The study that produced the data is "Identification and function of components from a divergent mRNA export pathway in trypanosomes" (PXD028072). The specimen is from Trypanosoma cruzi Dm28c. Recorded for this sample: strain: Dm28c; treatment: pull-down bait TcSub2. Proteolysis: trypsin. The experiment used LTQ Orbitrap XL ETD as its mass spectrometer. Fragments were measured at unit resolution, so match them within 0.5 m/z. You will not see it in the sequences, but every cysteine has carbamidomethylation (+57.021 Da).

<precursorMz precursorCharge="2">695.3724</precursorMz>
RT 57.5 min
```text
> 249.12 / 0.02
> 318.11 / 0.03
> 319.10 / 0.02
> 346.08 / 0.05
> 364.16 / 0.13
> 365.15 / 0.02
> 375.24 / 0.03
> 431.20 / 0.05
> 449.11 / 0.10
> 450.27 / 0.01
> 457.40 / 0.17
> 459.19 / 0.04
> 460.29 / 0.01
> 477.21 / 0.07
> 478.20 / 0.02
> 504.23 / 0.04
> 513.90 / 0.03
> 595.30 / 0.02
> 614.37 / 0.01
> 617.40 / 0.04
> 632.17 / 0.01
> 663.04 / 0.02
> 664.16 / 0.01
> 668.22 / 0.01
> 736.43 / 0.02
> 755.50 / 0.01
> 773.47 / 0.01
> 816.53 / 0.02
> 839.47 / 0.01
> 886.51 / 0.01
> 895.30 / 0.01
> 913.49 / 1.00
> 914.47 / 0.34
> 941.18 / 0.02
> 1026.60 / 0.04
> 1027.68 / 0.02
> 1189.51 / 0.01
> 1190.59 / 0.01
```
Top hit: EAYIPQALESLR
Confidence: 99%
Theoretical neutral mass: 1388.7300 Da
Mass error: +0.2 ppm
Bonds covered: 6 of 11
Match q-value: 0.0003
Residues whose order the peaks leave open: E1-Y3, Q6-A7, S10-R12
Matched peaks:
* 913.49 = y(8)
* 914.47 = y(8) 13C
* 457.40 = y(8)^2+
* 364.16 = b(3)
* 449.11 = a(4)
* 477.21 = b(4)
* 346.08 = b(3)-H2O
* 1026.60 = y(9)
* 504.23 = y(4)
* 459.19 = b(4)-H2O
* 617.40 = y(5)
* 513.90 = y(9)^2+
* 375.24 = y(3)
* 816.53 = y(7)
* 365.15 = b(3) 13C
* 1027.68 = y(9) 13C
* 478.20 = b(4) 13C
* 886.51 = b(8)
* 460.29 = b(4)-H2O 13C